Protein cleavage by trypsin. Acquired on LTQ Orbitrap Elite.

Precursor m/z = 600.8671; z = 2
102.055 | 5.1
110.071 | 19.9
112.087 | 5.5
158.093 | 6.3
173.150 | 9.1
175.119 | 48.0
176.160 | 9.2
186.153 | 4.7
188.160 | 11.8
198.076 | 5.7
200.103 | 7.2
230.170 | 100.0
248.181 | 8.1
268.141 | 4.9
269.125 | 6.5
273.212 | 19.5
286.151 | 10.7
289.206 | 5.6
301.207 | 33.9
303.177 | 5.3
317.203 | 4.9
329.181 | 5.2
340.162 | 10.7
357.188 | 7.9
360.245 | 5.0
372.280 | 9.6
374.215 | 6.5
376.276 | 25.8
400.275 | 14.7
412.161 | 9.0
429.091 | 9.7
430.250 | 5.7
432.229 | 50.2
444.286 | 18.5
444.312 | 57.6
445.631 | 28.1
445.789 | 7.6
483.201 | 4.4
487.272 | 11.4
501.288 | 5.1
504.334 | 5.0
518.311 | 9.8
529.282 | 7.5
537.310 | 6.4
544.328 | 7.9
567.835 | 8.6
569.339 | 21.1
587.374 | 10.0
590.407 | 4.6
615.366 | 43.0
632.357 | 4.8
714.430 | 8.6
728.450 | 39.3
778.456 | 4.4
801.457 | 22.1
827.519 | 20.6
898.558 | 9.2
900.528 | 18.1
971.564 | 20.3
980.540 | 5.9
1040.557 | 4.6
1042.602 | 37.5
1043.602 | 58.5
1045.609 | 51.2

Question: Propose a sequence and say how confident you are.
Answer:
1. (tmt)-AVSGAIVAQR: 0.99

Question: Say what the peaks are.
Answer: 112.087 -> R-NH3 immonium, 158.093 -> y1-NH3+, 175.119 -> y1+, 230.170 -> cleaved tag, 273.212 -> a1+, 286.151 -> y2-NH3+, 301.207 -> b1+, 303.177 -> y2+, 329.181 -> SGAI internal, 357.188 -> y3-NH3+, 372.280 -> a2+, 374.215 -> y3+, 400.275 -> b2+, 544.328 -> b4+, 569.339 -> y5-NH3+, 587.374 -> a5+, 615.366 -> b5+, 714.430 -> y7+, 728.450 -> b6+, 801.457 -> y8+, 827.519 -> b7+, 898.558 -> b8+, 900.528 -> y9+

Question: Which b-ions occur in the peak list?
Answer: b1, b2, b4, b5, b6, b7 and b8.